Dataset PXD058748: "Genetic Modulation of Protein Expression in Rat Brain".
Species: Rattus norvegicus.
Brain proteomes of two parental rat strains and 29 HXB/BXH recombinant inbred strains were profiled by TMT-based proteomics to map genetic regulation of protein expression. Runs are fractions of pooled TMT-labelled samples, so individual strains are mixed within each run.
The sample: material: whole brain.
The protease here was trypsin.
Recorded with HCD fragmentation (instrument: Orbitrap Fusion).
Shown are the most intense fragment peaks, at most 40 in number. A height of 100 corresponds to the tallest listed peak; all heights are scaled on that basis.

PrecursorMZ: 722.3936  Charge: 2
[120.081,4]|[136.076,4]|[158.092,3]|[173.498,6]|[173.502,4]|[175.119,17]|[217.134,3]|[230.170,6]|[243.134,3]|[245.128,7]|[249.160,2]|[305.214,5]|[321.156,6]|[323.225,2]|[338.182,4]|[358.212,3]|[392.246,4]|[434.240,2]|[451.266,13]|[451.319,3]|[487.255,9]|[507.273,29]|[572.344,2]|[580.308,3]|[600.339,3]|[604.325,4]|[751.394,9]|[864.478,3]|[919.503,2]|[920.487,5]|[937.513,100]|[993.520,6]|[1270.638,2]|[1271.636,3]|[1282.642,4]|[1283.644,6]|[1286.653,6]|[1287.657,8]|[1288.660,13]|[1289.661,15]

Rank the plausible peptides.
(tmtpro)-SDPFLELYR
Assignment confidence: almost certain, 99%

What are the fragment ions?
mz,ion
120.081,immonium F
136.076,immonium Y
158.092,y1-NH3
175.119,y1
217.134,int(PF-CO)
243.134,int(LE)
245.128,int(PF)
305.214,cleaved tag
321.156,y2-NH3
338.182,y2
358.212,int(PFL)
392.246,b1
434.240,y3-NH3
451.266,y3
487.255,int(PFLE)
507.273,b2
580.308,y4
600.339,int(PFLEL)
604.325,b3
751.394,b4
864.478,b5
919.503,y7-H2O
920.487,y7-NH3
937.513,y7
993.520,b6

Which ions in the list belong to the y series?
y1, y2, y3, y4 and y7.